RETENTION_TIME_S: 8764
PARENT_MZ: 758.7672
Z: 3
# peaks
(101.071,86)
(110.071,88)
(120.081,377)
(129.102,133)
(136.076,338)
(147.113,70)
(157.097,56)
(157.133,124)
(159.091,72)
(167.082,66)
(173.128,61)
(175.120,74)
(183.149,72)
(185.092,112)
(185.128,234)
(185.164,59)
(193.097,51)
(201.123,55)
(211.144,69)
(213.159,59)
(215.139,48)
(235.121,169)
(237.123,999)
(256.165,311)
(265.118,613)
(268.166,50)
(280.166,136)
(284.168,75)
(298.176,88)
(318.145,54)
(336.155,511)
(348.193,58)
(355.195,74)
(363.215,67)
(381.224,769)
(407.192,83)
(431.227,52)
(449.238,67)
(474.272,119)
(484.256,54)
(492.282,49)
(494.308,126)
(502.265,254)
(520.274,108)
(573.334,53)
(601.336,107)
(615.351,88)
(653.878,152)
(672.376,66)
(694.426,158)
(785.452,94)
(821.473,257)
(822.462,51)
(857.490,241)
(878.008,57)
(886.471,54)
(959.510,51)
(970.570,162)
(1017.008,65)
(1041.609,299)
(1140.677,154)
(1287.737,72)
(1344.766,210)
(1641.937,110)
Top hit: TYALALPSLGFVALYSLLPHK
Posterior probability: 99%
Mods: none
Formula: C111H172N24O27
Calculated mass: 2273.2824 Da
Error: -1.1 ppm
Bonds covered: 16 of 20
Neutral mass: 2273.280 Da
Assigned peaks: {"147.11": "y1", "284.17": "y2", "381.22": "y3", "494.31": "y4", "694.43": "y6", "857.49": "y7", "970.57": "y8", "1041.61": "y9", "1140.68": "y10", "1287.74": "y11", "1344.77": "y12", "1641.94": "y15", "821.47": "y15^2+", "878.01": "y16^2+", "265.12": "b2", "336.16": "b3", "449.24": "b4", "520.27": "b5", "129.10": "y1-18", "363.22": "y3-18", "318.15": "b3-18", "431.23": "b4-18", "502.27": "b5-18", "615.35": "b6-18", "237.12": "a2", "492.28": "a5", "157.10": "int(PS-28)", "157.13": "int(AL-28)", "167.08": "int(PS-18)", "173.13": "int(SL-28)", "183.15": "int(LP-28)", "185.09": "int(PS)", "185.13": "int(AL)", "201.12": "int(SL)", "211.14": "int(LP)", "235.12": "int(PH)", "256.17": "int(ALA)", "280.17": "int(LPS-18)", "298.18": "int(LPS)", "348.19": "int(YAL)", "355.20": "int(PSLG)", "601.34": "int(PSLGFV)", "110.07": "imm. H", "120.08": "imm. F", "136.08": "imm. Y"}

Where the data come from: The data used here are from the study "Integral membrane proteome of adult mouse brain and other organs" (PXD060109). The sample was obtained from Mus musculus. Conditions of this sample: genotype: wild type; material: intestine; extract: integral membrane fraction (carbonate-extracted); time: adult. Digestion: trypsin.